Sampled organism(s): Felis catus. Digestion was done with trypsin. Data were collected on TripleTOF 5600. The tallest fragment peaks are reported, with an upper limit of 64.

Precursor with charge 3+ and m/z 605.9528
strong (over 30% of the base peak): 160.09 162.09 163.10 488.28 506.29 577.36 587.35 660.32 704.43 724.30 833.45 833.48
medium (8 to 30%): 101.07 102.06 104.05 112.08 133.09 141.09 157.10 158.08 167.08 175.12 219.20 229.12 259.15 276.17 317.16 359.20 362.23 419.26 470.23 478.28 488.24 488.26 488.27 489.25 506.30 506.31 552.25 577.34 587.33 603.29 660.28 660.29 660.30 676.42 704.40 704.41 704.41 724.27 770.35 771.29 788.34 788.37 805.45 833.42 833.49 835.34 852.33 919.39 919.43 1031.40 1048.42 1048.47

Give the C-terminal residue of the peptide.
Arginine [R].

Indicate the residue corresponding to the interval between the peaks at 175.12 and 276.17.
A residue mass of 101.05, that of threonine (T), matches the observed gap of 101.05.

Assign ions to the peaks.
y1 (175.12) | y2 (276.17) | y4 (552.25) | y6 (724.30) | b1 (362.23) | b2 (419.26) | b3 (506.29) | b5 (704.43) | b6 (833.48) | y2-NH3 (259.15) | y3-CH4SO (359.20) | y6-CH4SO (660.30) | y7-NH3 (835.34) | b3-H2O (488.28) | b4-H2O (587.35) | a3 (478.28) | imm. E (102.06) | imm. M (104.05)

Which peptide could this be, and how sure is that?
1. (itraq8)-GGSVVEMQGDEM(ox)TR (firm)

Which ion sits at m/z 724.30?
mz=724.30; ion=y6; description=the last 6 residues (GDEMTR), charge 1+

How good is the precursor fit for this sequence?
The calculated value is m/z 605.9555, and the resulting error is -4.4 ppm.

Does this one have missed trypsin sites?
Missed cleavages: none.